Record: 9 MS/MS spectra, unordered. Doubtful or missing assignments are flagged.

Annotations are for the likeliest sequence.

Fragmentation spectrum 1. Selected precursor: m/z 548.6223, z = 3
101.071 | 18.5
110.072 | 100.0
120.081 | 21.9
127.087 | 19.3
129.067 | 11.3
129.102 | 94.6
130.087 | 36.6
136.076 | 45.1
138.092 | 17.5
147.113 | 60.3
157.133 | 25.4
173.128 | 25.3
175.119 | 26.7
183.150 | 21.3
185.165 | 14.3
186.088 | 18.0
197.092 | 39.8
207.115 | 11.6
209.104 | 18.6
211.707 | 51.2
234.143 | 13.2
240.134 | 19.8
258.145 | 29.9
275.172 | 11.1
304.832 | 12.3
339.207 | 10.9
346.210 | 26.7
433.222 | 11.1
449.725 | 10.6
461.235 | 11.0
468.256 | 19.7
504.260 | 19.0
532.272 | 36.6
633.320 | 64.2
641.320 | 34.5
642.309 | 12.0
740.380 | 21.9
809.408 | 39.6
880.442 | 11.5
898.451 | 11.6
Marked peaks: Q immonium at 101.071 | H immonium at 110.072 | y1-H2O at 129.102 | y1-NH3 at 130.087 | y2++ at 138.092 | y1 at 147.113 | b2 at 197.092 | y2-NH3 at 258.145 | y2 at 275.172 | y3 at 346.210 | b9++ at 449.725 | y4 at 461.235 | b5 at 504.260 | y5 at 532.272 | y6 at 633.320 | b6 at 641.320 | b7 at 740.380 | b8-H2O at 809.408 | b9-H2O at 880.442 | b9 at 898.451
First choice: VN(-nh3)GIHHVSALTADAQK
Match confidence: moderate
Observed mass: 1642.845 Da

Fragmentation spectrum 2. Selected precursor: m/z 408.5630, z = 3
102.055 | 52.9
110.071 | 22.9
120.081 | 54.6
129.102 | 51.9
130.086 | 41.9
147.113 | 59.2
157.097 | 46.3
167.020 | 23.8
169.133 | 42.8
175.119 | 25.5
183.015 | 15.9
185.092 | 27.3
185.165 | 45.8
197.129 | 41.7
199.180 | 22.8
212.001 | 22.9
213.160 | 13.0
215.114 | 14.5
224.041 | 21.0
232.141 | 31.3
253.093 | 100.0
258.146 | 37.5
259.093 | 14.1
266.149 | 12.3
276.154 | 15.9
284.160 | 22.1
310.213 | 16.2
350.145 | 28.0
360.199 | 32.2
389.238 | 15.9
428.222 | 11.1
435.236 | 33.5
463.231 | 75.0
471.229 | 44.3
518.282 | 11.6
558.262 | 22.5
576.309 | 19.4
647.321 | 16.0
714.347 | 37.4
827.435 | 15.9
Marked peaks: a2 at 157.097 | y1 at 175.119 | b2 at 185.092 | y2-NH3 at 215.114 | y2 at 232.141 | b3-H2O at 266.149 | b3 at 284.160 | internal-PVI at 310.213 | y4 at 360.199 | y5 at 471.229 | y6 at 558.262 | y8 at 714.347 | y9 at 827.435
First choice: SPVILGVSE(-h2o)GAGR
Match confidence: moderate
Next best: SPVILGVS(-h2o)EGAGR [very weak]
The fragments leave the site open.
Organism: Bacillus subtilis
Observed mass: 1222.667 Da

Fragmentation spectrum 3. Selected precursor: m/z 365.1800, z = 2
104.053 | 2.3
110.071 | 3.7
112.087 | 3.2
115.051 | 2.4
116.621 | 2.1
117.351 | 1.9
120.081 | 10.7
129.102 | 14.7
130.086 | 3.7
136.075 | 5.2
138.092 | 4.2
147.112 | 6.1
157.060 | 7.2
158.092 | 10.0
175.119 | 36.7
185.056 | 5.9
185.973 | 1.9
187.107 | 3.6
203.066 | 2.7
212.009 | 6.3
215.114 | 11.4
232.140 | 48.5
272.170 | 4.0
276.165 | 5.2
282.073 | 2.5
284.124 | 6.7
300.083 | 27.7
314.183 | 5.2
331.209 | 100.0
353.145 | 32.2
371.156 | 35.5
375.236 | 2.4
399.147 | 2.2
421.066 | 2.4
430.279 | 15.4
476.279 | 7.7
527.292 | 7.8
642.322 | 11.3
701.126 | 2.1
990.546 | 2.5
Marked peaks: R-NH3 immonium at 112.087 | y1-NH3 at 158.092 | y1 at 175.119 | b2-H2O at 185.056 | b2 at 203.066 | y2-NH3 at 215.114 | y2 at 232.140 | b3-H2O at 282.073 | b3 at 300.083 | y3-NH3 at 314.183 | y3 at 331.209 | a4 at 371.156 | b4 at 399.147 | y4 at 430.279 | y5 at 527.292 | y6 at 642.322
First choice: SDD(-h2o)VVGR
Match confidence: moderate
Next best: SD(-h2o)DVVGR [very weak]
The fragments leave the site open.
Organism: Bacillus subtilis
Observed mass: 728.345 Da

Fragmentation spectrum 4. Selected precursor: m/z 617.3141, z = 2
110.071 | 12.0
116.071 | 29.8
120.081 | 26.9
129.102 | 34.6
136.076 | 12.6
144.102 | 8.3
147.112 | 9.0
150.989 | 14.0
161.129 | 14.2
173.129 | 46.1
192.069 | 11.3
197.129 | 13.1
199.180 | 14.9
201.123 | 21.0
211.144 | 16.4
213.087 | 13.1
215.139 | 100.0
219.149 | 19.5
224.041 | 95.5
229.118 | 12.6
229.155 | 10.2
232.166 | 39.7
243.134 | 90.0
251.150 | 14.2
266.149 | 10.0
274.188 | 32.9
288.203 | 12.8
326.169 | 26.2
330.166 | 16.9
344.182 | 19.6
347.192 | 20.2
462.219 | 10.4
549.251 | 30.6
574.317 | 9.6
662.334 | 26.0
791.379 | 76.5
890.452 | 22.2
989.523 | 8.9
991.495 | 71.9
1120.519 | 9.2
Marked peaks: none made
First choice: unidentified
Observed mass: 1232.614 Da

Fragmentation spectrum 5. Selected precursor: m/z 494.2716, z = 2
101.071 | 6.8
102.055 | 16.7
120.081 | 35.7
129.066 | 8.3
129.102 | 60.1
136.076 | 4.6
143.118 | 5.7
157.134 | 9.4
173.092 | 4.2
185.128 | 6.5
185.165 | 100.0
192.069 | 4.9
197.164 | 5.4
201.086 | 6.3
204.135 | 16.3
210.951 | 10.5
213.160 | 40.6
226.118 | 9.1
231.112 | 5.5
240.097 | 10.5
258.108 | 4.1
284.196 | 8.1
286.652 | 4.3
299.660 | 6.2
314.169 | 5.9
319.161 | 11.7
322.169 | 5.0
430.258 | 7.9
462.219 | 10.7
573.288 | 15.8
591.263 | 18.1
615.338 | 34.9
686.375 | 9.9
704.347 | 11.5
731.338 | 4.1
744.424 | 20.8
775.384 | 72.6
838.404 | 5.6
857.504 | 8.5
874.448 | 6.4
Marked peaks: E immonium at 102.055 | y1-H2O at 129.102 | internal-AI-CO at 157.134 | internal-AI at 185.128 | a2 at 185.165 | y2 at 204.135 | b2 at 213.160 | b3 at 284.196 | internal-AIE at 314.169 | y3 at 319.161 | y4 at 462.219 | y5 at 591.263 | y6 at 704.347 | y7 at 775.384 | y8 at 874.448
First choice: LVAIEE(me)DGK
Match confidence: moderate
Observed mass: 986.529 Da

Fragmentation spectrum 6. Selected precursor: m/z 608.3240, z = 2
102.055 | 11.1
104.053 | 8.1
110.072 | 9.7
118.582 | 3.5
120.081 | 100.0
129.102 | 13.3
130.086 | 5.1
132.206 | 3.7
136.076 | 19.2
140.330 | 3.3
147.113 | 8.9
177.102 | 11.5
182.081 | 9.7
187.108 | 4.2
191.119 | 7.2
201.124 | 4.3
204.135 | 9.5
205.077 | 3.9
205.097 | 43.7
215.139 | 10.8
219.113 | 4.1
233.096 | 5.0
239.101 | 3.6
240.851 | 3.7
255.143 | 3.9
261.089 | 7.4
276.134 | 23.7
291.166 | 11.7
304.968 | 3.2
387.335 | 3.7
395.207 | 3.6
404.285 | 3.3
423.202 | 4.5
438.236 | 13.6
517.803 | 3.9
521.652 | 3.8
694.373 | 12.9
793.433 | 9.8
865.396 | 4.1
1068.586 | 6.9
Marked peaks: F immonium at 120.081 | y1-H2O at 129.102 | y1-NH3 at 130.086 | y1 at 147.113 | a2 at 177.102 | y2-NH3 at 187.108 | internal-AF-CO at 191.119 | y2 at 204.135 | b2 at 205.097 | internal-AF at 219.113 | b3 at 276.134 | y3 at 291.166 | a4 at 395.207 | b4 at 423.202 | y4 at 438.236 | y6 at 694.373 | y10 at 1068.586
First choice: FGAFVE(me)IFSGK
Match confidence: strong
Share of listed intensity explained: 67%
Bond coverage: 9 of 10
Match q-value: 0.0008
Organism: Bacillus subtilis
Observed mass: 1214.633 Da
Stretches of unproven order: E6-I7

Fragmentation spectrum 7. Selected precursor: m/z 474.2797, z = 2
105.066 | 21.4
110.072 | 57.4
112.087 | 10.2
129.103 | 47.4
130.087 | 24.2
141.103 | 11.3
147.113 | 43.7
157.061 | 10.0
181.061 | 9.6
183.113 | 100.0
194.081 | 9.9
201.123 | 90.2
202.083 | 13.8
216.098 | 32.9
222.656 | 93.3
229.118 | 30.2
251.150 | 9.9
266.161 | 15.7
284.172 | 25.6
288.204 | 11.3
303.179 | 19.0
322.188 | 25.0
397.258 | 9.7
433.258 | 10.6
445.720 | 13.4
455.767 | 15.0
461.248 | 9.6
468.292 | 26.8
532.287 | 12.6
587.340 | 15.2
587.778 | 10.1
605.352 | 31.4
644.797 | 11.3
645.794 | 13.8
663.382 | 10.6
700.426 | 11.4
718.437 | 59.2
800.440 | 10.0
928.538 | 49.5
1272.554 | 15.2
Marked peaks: H immonium at 110.072 | y1-H2O at 129.103 | y1-NH3 at 130.087 | y1 at 147.113 | a2 at 201.123 | b2 at 229.118 | internal-LH at 251.150 | y2-H2O at 266.161 | y2 at 284.172 | y5++ at 303.179 | internal-LHA at 322.188 | y3 at 397.258 | b4-H2O at 461.248 | y4 at 468.292 | b5-H2O at 532.287 | y5 at 605.352 | b6 at 663.382 | y6 at 718.437 | b7 at 800.440
First choice: EVLHALHK with an M+1 precursor
Match confidence: very strong
Share of listed intensity explained: 53%
Bond coverage: 6 of 7
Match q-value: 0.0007
Organism: Bacillus subtilis
Observed mass: 946.545 Da (M+1 peak)
Stretches of unproven order: E1-V2

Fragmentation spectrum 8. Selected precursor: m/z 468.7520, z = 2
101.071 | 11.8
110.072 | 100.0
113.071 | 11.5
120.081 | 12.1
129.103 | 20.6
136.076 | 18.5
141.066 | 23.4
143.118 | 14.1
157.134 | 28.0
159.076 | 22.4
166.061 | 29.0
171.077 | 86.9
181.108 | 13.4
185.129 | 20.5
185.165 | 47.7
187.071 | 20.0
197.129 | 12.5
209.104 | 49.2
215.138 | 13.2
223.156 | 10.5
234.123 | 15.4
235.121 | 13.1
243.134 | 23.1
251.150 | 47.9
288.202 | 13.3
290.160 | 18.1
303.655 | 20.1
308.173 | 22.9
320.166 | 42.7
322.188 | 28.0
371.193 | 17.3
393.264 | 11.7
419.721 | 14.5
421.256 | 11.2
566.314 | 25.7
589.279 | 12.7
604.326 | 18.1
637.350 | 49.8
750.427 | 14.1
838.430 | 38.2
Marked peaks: F immonium at 120.081 | a2 at 159.076 | b2 at 187.071 | y2 at 322.188 | b4 at 371.193 | y4 at 566.314 | y5 at 637.350 | y6 at 750.427
First choice: GEIAMIFR
Match confidence: strong
Share of listed intensity explained: 19%
Bond coverage: 4 of 7
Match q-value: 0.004
Organism: Bacillus subtilis
Observed mass: 935.489 Da
Stretches of unproven order: G1-E2, M5-I6, F7-R8

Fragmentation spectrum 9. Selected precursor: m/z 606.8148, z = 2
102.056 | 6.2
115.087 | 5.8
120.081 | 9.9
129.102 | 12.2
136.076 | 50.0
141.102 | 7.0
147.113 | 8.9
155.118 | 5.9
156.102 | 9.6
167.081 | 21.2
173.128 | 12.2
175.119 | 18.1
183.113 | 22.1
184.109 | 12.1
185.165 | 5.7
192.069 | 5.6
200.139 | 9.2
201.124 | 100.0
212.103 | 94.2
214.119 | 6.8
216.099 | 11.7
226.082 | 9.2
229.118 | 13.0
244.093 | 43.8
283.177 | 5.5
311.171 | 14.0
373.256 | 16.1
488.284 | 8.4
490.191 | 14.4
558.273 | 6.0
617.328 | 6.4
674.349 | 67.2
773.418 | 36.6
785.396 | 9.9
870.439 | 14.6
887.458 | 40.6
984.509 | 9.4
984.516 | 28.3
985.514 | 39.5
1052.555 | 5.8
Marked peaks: none made
First choice: no reliable match
Observed mass: 1211.615 Da

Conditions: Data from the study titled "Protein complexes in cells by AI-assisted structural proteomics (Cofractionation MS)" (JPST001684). Sampled organism(s): Bacillus subtilis subsp. subtilis str. 168. Cleavage enzyme: trypsin. These spectra were measured on Q Exactive.